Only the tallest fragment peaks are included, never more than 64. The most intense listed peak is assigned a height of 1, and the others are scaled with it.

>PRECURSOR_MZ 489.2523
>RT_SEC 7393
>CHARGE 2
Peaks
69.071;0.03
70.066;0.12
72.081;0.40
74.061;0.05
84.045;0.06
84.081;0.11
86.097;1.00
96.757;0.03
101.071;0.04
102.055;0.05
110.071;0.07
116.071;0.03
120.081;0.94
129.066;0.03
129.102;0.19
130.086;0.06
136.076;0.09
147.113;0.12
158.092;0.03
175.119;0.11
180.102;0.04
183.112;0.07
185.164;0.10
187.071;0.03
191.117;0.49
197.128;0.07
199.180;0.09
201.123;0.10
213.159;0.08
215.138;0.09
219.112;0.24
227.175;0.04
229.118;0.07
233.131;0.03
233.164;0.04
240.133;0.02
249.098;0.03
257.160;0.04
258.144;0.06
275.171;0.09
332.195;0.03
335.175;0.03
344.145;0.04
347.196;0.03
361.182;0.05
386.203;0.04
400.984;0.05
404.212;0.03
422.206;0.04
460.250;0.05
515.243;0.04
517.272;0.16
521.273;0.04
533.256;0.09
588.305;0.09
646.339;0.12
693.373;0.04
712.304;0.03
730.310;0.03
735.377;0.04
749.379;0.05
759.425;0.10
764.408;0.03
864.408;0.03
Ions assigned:
147.113 → y1
335.175 → y3
422.206 → y4
521.273 → y5
749.379 → y7
864.408 → y8
229.118 → b2
344.145 → b3
129.102 → y1-H2O
130.086 → y1-NH3
201.123 → a2
72.081 → imm(V)
84.081 → imm(K-NH3)
86.097 → imm(L/I)
Candidate sequences:
#1 IDDIVSGMK [almost certain]
Modified residues: none | Theoretical neutral mass: 976.4899 Da | Precursor error: +0.1 ppm | Explained intensity: 35% | Bond coverage: 7 of 8 | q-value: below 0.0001

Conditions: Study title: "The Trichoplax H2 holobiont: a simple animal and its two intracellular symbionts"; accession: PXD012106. Source organism: Trichoplax sp. H2. Sample details: material: whole animals. The digestion used trypsin. Mass spectrometer Q Exactive, fragmentation HCD.